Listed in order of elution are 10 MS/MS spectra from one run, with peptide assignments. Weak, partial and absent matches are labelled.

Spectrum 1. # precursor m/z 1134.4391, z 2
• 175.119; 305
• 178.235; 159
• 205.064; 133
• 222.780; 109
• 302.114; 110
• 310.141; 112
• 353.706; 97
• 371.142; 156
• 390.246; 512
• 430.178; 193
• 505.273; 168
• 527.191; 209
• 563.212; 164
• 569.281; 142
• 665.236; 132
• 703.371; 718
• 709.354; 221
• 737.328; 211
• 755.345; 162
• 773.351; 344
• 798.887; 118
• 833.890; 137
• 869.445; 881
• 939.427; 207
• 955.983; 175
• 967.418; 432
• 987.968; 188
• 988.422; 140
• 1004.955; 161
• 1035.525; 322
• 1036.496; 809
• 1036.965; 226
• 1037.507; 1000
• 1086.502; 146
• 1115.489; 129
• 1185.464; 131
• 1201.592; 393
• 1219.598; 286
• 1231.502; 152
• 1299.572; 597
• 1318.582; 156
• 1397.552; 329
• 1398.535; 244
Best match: M(+15.99)GPSSSPIPS(+79.97)PS(+79.97)PS(+79.97)PTDSKR
P(correct): 98%
Labelled peaks:
* 175.119 = y1
* 205.064 = b2
* 302.114 = b3
* 371.142 = b4-H2O
* 390.246 = y3
* 505.273 = y4
* 563.212 = b6
* 703.371 = y6
* 709.354 = b8-CH4SO
* 755.345 = b8-H2O
* 773.351 = b8
* 869.445 = y8-H3PO4
* 939.427 = b10-H3PO4
* 967.418 = y8
* 1397.552 = y12-H3PO4

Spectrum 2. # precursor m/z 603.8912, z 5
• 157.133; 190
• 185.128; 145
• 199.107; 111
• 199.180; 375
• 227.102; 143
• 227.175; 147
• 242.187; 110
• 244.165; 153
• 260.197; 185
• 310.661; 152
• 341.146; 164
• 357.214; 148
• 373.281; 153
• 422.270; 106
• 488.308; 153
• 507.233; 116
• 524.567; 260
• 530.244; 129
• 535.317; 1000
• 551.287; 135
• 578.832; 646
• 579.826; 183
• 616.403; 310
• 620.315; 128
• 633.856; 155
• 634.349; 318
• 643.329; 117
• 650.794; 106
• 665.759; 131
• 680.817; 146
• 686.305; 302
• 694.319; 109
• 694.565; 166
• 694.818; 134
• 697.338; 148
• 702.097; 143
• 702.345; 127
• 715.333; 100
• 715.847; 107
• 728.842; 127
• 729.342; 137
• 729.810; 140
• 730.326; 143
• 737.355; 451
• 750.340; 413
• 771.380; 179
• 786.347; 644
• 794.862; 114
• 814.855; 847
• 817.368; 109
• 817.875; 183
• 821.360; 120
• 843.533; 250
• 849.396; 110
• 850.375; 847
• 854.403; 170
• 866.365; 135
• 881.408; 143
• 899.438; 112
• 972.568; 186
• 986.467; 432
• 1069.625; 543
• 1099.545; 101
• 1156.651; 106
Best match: IKN(+0.98)GHS(+79.97)PERPTASDC(+57.02)QSPENIKDILK
P(correct): 90%
Labelled peaks:
* 199.107 = b4-NH3^2+
* 199.180 = internal IL-CO
* 227.102 = internal PE
* 227.175 = internal IL
* 242.187 = b2
* 260.197 = y2
* 310.661 = b6-H3PO4^2+
* 341.146 = internal PEN
* 357.214 = b3
* 373.281 = y3
* 422.270 = y7^2+
* 488.308 = y4
* 524.567 = b14^3+
* 535.317 = y9^2+
* 578.832 = y10^2+
* 616.403 = y5
* 620.315 = b6-H3PO4
* 633.856 = y11-H2O^2+
* 634.349 = y11-NH3^2+
* 737.355 = b14-H3PO4^2+
* 771.380 = y13-H2O^2+
* 786.347 = b14^2+
* 817.368 = b15-H3PO4^2+
* 817.875 = b15-H3PO4^2+ isotope
* 843.533 = y7
* 866.365 = b15^2+
* 881.408 = b16-H3PO4^2+
* 972.568 = y8
* 1069.625 = y9
* 1156.651 = y10

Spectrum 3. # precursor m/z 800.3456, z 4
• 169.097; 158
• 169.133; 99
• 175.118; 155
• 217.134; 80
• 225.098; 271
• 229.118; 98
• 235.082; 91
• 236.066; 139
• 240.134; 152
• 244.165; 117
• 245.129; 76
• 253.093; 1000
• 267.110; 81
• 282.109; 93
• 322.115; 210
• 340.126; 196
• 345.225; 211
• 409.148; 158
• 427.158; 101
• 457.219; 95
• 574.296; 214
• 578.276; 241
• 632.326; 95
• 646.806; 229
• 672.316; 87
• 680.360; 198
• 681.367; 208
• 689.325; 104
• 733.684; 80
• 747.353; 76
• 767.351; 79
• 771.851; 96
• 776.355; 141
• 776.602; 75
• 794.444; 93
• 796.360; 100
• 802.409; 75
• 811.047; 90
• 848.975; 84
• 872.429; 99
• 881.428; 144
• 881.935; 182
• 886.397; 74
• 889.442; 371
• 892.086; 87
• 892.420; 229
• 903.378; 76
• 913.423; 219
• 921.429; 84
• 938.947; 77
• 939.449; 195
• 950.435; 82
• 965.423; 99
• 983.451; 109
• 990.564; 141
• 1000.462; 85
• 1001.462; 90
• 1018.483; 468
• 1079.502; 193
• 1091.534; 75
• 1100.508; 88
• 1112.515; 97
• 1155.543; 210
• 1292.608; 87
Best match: DHSSPFY(+79.97)SPSHN(+0.98)GLLADHHESLDNDVAR
P(correct): 50%
Other contenders: DHSSPFYS(+79.97)PSHNGLLADHHESLDNDVAR with an M+1 precursor (35%)
Labelled peaks (first sequence):
* 175.118 = y1
* 217.134 = internal PF-CO
* 225.098 = a2
* 229.118 = internal LD
* 235.082 = b2-H2O
* 245.129 = internal PF
* 253.093 = b2
* 267.110 = internal HE
* 322.115 = b3-H2O
* 340.126 = b3
* 345.225 = y3
* 409.148 = b4-H2O
* 427.158 = b4
* 574.296 = y5
* 578.276 = y10^2+
* 646.806 = y11^2+
* 689.325 = y6
* 802.409 = y7
* 872.429 = y16-H2O^2+
* 881.428 = y16^2+
* 881.935 = y16^2+ isotope
* 889.442 = y8
* 938.947 = y17^2+
* 1001.462 = y9-NH3
* 1018.483 = y9
* 1155.543 = y10
* 1292.608 = y11

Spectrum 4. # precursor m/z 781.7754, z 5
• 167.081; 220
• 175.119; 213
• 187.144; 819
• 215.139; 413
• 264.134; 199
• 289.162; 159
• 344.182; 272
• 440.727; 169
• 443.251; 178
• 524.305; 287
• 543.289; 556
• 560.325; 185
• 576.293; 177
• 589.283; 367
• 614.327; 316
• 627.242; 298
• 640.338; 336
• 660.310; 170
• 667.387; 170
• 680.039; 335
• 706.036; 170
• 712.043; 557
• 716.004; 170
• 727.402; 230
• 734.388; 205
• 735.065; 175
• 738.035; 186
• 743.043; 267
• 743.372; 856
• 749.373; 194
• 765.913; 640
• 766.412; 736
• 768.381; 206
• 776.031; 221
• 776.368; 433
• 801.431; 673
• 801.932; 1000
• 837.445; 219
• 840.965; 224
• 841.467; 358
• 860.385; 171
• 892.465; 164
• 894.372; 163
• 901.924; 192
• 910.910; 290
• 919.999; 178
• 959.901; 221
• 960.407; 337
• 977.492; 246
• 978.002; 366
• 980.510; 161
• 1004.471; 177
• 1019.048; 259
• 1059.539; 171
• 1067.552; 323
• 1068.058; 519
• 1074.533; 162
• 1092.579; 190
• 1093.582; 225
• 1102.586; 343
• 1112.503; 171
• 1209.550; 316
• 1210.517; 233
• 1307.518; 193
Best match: IAKT(+79.97)PS(+79.97)PPEEPSPLPS(+79.97)PTASPNHTLAPASPAPVRPR
P(correct): 30%
Other contenders: IAKT(+79.97)PS(+79.97)PPEEPS(+79.97)PLPSPTASPNHTLAPASPAPVRPR (20%)
The site of the modification is ambiguous.
Labelled peaks (first sequence):
* 175.119 = y1
* 524.305 = y10^2+
* 660.310 = b6-H3PO4
* 840.965 = y16^2+
* 841.467 = y16^2+ isotope
* 919.999 = y18^2+
* 1019.048 = y20^2+
* 1112.503 = b10-H3PO4
* 1209.550 = b11-H3PO4
* 1307.518 = b11

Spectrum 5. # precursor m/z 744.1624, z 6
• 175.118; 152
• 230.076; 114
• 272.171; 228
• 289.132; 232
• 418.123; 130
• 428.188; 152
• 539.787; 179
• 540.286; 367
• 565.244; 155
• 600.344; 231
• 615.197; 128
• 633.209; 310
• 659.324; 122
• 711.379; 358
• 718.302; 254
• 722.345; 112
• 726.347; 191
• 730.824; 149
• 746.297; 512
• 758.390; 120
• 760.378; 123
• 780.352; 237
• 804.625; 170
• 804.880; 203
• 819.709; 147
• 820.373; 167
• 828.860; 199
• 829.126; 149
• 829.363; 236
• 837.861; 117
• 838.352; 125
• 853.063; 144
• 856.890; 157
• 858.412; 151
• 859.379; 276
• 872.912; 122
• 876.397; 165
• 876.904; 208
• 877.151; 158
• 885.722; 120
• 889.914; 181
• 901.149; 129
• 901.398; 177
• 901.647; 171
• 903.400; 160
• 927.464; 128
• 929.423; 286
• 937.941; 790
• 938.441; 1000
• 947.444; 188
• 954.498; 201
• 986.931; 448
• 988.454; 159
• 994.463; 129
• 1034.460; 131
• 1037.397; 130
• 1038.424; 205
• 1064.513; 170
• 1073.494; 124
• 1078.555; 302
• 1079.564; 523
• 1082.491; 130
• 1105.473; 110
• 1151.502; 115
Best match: C(+57.02)PC(+57.02)ASGLLC(+57.02)QPHSHSLVYMC(+57.02)KPAFVGSHDHS(+79.97)EESQLPR with an M+1 precursor
P(correct): 60%
Other contenders: C(+57.02)PC(+57.02)ASGLLC(+57.02)QPHSHSLVYMC(+57.02)KPAFVGSHDHSEES(+79.97)QLPR with an M+1 precursor (25%)
The site of the modification is ambiguous.
Labelled peaks (first sequence):
* 175.118 = y1
* 272.171 = y2
* 418.123 = b3
* 600.344 = y5
* 615.197 = b6-H2O
* 633.209 = b6
* 659.324 = internal PHSHSL
* 711.379 = y6-H2O
* 718.302 = a7
* 730.824 = y13-H3PO4^2+
* 746.297 = b7
* 780.352 = y14-H3PO4^2+
* 829.363 = y14^2+
* 837.861 = b15-H2O^2+
* 838.352 = b15-NH3^2+
* 859.379 = b8
* 885.722 = b23^3+
* 903.400 = b16^2+
* 927.464 = y8-H3PO4
* 937.941 = y17-H3PO4^2+
* 938.441 = y17-H3PO4^2+ isotope
* 986.931 = y17^2+
* 1034.460 = b18^2+
* 1064.513 = y9-H3PO4

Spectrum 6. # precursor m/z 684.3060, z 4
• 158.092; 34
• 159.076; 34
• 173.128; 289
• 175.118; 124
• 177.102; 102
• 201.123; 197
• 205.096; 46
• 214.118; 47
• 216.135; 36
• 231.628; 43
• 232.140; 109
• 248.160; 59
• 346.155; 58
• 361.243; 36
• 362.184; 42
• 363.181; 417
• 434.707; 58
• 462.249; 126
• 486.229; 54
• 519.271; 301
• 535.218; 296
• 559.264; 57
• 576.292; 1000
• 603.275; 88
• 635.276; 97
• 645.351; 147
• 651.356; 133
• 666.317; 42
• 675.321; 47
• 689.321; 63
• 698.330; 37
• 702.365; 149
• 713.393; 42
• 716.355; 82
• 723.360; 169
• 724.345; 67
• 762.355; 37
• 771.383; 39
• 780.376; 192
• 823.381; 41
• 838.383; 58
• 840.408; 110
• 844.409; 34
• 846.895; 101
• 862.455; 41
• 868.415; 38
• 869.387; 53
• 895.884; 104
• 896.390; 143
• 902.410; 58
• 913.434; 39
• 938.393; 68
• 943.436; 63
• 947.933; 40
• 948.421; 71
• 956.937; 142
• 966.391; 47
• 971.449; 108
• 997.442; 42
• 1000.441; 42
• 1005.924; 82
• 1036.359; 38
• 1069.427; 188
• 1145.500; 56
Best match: ASSKNDLQS(+79.97)PTEHISDYGFGGVMGR with an M+1 precursor
P(correct): 95%
Other contenders: ASSKNDLQSPT(+79.97)EHISDYGFGGVMGR with an M+1 precursor (5%)
The site of the modification is ambiguous.
Labelled peaks (first sequence):
* 158.092 = y1-NH3
* 159.076 = b2
* 173.128 = internal IS-CO
* 175.118 = y1
* 177.102 = internal GF-CO
* 201.123 = internal IS
* 205.096 = internal GF
* 214.118 = internal GGV
* 216.135 = internal SK
* 231.628 = y4^2+
* 232.140 = y2
* 346.155 = y3-NH3
* 362.184 = y7^2+
* 363.181 = y3
* 462.249 = y4
* 519.271 = y5
* 559.264 = y6-NH3
* 576.292 = y6
* 603.275 = b6
* 689.321 = b13-H3PO4^2+
* 698.330 = y13^2+
* 716.355 = b7
* 723.360 = y7
* 780.376 = y8
* 844.409 = b8
* 846.895 = b16-H3PO4^2+
* 895.884 = b16^2+
* 896.390 = b16^2+ isotope
* 913.434 = b9-H3PO4
* 943.436 = y9
* 956.937 = b18-H3PO4^2+
* 1005.924 = b18^2+
* 1145.500 = y11

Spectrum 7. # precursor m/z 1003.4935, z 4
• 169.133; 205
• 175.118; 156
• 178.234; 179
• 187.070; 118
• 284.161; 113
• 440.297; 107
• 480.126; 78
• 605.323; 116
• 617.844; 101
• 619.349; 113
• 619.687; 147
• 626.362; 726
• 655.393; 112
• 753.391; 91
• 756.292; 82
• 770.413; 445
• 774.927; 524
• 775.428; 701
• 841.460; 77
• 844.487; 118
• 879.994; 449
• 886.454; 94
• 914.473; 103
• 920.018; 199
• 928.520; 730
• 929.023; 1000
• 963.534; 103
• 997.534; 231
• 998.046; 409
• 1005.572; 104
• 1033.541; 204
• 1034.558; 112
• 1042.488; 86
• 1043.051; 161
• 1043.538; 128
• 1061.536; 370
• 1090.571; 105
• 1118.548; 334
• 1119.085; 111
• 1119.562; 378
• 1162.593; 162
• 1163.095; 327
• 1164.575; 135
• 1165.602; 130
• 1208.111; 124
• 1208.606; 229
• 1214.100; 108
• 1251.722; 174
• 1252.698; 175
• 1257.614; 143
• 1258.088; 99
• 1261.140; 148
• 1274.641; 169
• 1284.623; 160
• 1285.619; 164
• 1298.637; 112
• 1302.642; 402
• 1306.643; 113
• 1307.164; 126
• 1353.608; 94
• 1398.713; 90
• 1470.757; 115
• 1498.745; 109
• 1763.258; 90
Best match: RGLLSQN(+0.98)GSFGPSPVS(+79.97)GGEC(+57.02)SPPLPAEPPGRPLSATLSR
P(correct): 90%
Labelled peaks:
* 175.118 = y1
* 187.070 = internal GE
* 284.161 = internal SPV
* 440.297 = b4
* 617.844 = y12-NH3^2+
* 619.349 = y18^3+
* 619.687 = y18^3+ isotope
* 626.362 = y12^2+
* 655.393 = b6
* 753.391 = b7-NH3
* 770.413 = b7
* 774.927 = y15^2+
* 775.428 = y15^2+ isotope
* 844.487 = y8
* 879.994 = y17^2+
* 914.473 = b9
* 920.018 = y18-NH3^2+
* 928.520 = y18^2+
* 929.023 = y18^2+ isotope
* 963.534 = y19-NH3^2+
* 1033.541 = a10
* 1043.051 = y20-H2O^2+
* 1061.536 = b10
* 1118.548 = b11
* 1119.562 = b11 isotope
* 1208.111 = y24-H3PO4^2+
* 1208.606 = y24-H3PO4^2+ isotope
* 1251.722 = y12
* 1274.641 = a13
* 1284.623 = b13-H2O
* 1285.619 = y38^3+
* 1302.642 = b13
* 1306.643 = y25^2+
* 1498.745 = b15

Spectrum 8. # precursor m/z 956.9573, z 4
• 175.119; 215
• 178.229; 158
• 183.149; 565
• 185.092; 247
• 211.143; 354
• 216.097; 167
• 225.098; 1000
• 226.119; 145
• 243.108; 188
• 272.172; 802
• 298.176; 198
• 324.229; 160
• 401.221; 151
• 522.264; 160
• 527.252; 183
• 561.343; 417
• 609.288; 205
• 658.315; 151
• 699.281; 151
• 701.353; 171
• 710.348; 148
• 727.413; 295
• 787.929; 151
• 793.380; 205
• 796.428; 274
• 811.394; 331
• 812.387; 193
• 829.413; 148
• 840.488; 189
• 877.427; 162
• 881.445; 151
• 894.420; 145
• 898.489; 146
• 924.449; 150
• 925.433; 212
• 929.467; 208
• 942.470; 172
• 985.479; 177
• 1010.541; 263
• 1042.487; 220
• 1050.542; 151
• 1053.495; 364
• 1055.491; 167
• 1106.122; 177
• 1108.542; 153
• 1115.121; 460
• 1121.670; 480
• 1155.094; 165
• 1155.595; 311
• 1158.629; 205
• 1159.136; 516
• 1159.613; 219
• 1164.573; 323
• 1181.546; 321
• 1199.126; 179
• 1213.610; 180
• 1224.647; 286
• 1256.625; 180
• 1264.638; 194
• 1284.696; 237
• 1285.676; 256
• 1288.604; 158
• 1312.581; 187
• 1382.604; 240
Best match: SHPSLSTTNQQMS(+79.97)PIIQSVGSTSSS(+79.97)PALLGIREPR with an M+1 precursor
P(correct): 20%
Other contenders: SHPSLSTTNQQMS(+79.97)PIIQS(+79.97)VGSTSSSPALLGIREPR with an M+1 precursor (15%); SHPSLSTTNQQMS(+79.97)PIIQSVGS(+79.97)TSSSPALLGIREPR with an M+1 precursor (10%); SHPSLSTTNQQMS(+79.97)PIIQSVGSTS(+79.97)SSPALLGIREPR with an M+1 precursor (10%)
The site of the modification is ambiguous.
Labelled peaks (first sequence):
* 175.119 = y1
* 225.098 = b2
* 272.172 = y2
* 298.176 = internal PSL
* 324.229 = internal PII
* 401.221 = y3
* 522.264 = b5
* 527.252 = b10^2+
* 561.343 = y10^2+
* 609.288 = b6
* 710.348 = b7
* 727.413 = y6
* 793.380 = b8-H2O
* 811.394 = b8
* 898.489 = y18-H3PO4^2+
* 924.449 = y25^3+
* 925.433 = b9
* 1053.495 = b10
* 1121.670 = y10
* 1181.546 = b11
* 1256.625 = y23^2+
* 1312.581 = b12

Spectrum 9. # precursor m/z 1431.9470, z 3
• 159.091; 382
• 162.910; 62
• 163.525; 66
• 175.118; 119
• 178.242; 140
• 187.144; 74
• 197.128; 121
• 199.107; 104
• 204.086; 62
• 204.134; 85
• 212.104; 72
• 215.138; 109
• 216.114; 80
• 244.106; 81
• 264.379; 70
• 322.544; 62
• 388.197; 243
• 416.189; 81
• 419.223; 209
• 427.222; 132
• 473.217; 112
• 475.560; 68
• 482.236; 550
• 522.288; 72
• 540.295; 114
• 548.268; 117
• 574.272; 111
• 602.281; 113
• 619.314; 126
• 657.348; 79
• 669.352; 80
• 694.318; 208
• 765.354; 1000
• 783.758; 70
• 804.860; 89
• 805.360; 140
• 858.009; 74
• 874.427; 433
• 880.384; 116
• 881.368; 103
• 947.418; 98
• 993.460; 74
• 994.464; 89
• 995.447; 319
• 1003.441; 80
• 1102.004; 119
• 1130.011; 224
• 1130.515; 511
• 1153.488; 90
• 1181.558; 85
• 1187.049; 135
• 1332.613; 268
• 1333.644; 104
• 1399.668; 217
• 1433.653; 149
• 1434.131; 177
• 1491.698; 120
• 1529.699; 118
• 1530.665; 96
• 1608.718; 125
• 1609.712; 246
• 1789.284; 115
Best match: ATGWWSSDDNLDS(+79.97)DSGFLGGRPPGEPGGPFC(+57.02)LDAPDGSYR with an M+1 precursor
P(correct): 30%
Other contenders: ATGWWSSDDNLDSDS(+79.97)GFLGGRPPGEPGGPFC(+57.02)LDAPDGSYR with an M+1 precursor (25%); ATGWWS(+79.97)SDDNLDSDSGFLGGRPPGEPGGPFC(+57.02)LDAPDGSYR with an M+1 precursor (15%); ATGWWSS(+79.97)DDNLDSDSGFLGGRPPGEPGGPFC(+57.02)LDAPDGSYR with an M+1 precursor (15%)
The site of the modification is ambiguous.
Labelled peaks (first sequence):
* 159.091 = immonium W
* 175.118 = y1
* 212.104 = b3-H2O
* 388.197 = a4
* 416.189 = b4
* 482.236 = y4
* 602.281 = b5
* 694.318 = y6
* 765.354 = y7
* 804.860 = y15^2+
* 805.360 = y15^2+ isotope
* 880.384 = y8
* 993.460 = y9
* 994.464 = y9 isotope
* 1130.011 = y22^2+
* 1130.515 = y22^2+ isotope
* 1153.488 = y10
* 1530.665 = y29^2+
* 1608.718 = y15
* 1609.712 = y15 isotope

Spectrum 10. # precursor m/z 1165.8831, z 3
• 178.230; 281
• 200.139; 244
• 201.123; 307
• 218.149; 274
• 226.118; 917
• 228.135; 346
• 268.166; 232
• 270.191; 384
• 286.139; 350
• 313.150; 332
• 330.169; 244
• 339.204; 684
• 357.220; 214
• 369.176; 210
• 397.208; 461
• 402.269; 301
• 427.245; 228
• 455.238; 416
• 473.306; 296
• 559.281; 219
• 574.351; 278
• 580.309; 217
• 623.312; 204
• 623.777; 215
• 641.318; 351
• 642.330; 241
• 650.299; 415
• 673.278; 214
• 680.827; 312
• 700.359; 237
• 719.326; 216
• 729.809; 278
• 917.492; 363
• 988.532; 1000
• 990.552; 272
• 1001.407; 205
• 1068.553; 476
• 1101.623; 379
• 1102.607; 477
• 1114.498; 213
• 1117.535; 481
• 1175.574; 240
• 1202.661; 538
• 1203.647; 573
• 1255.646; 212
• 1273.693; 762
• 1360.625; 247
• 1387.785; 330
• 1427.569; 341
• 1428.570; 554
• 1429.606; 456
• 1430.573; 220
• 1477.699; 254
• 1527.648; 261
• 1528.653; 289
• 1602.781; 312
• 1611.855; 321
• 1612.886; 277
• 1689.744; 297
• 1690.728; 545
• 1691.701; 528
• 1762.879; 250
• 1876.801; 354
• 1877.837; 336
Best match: RLS(+79.97)NVS(+79.97)SSGSINLLES(+79.97)PQLATLAEDVTAALAK
P(correct): 20%
Other contenders: RLS(+79.97)NVSSSGS(+79.97)INLLES(+79.97)PQLATLAEDVTAALAK (20%); RLS(+79.97)NVSSS(+79.97)GSINLLES(+79.97)PQLATLAEDVTAALAK (10%); RLS(+79.97)NVSS(+79.97)SGSINLLES(+79.97)PQLATLAEDVTAALAK (5%)
The site of the modification is ambiguous.
Labelled peaks (first sequence):
* 200.139 = y2-H2O
* 201.123 = y2-NH3
* 218.149 = y2
* 270.191 = b2
* 339.204 = internal PQL
* 402.269 = y4
* 473.306 = y5
* 574.351 = y6
* 650.299 = b5
* 719.326 = b6-H3PO4
* 729.809 = b13-NH3^2+
* 917.492 = y9
* 988.532 = y10
* 1101.623 = y11
* 1202.661 = y12
* 1273.693 = y13

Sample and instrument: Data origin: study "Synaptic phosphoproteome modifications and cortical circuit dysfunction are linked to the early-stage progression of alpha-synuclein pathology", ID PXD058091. The biological material was derived from Mus musculus. The sample: strain: C57; material: sensorimotor cortex homogenate; treatment: alpha-synuclein preformed fibrils; time: 3 months post-injection; extract: phosphopeptide enrichment (PolyMAC). Digestion enzyme: trypsin. MS2 spectra: HCD, acquired on Orbitrap Fusion Lumos.